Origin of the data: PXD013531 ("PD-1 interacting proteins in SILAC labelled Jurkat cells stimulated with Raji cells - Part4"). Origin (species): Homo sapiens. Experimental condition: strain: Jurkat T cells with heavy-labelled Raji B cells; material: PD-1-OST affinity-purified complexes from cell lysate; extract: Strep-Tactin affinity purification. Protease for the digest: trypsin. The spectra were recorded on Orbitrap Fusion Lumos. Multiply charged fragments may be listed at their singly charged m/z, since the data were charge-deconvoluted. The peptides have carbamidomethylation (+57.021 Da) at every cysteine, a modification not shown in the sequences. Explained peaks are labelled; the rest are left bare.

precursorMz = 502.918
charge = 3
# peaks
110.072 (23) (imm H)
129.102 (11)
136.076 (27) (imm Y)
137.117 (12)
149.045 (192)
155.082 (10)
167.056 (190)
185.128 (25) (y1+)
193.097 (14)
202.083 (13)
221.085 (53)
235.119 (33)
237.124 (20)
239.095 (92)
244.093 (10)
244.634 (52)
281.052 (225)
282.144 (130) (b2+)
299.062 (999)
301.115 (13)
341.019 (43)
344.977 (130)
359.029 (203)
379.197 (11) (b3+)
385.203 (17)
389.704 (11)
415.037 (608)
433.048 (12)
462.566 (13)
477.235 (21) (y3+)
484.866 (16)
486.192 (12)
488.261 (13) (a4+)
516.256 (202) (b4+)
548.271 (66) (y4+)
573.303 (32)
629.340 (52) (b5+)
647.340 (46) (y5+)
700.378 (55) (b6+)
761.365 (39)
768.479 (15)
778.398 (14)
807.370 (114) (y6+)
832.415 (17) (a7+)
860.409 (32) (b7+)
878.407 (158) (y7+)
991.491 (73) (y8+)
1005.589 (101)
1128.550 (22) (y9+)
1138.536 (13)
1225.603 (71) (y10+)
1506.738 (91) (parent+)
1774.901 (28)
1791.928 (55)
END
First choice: R[Label:13C(6)15N(4)]DPHLACVAYER[Label:13C(6)15N(4)]
Conf.: 0.99
Precursor neutral mass: 1505.732 Da
Order not shown by the fragments: R1-D2, Y10-E11